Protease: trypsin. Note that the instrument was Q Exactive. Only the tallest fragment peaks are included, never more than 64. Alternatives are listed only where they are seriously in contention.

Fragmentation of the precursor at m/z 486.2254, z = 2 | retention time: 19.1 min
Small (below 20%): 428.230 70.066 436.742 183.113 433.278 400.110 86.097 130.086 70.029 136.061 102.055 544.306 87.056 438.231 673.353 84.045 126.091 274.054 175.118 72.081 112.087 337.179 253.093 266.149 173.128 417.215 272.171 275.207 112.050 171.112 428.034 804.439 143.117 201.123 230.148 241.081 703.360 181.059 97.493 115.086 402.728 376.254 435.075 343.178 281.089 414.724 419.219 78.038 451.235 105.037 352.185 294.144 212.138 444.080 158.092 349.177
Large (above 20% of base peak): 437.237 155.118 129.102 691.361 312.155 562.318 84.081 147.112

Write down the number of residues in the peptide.
8 amino acid residues.

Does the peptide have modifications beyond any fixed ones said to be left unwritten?
Yes; phosphorylation on S1.

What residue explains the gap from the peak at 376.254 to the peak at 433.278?
Subtraction gives 57.024, which matches the residue mass of glycine (G) (57.021).

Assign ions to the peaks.
y1 +K 147.11
y2 +K 275.21
y3 +T 376.25
y4 +G 433.28
y5 +E 562.32
y6 +E 691.36
y7 +L 804.44
y7²⁺ 402.73
b2 +S[+79.9663]L 281.09
y1-H2O 129.10
y1-NH3 130.09
y5-H2O 544.31
y6-H2O 673.35
y6-H2O²⁺ 337.18
b2-H3PO4 183.11
b3-H3PO4 312.16
a2 253.09
prec-H3PO4²⁺ 437.24
int. TK-H2O 212.14
int. TK 230.15
immonium E-H2O 84.05
immonium K-NH3 84.08
immonium L/I 86.10
immonium E 102.06

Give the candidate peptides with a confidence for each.
S[+79.9663]LEEGTKK, probability 99%

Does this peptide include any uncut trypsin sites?
The missed-cleavage count is 1, with no cut after K7.

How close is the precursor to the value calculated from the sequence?
The error is -1.0 ppm relative to the theoretical m/z of 486.2259.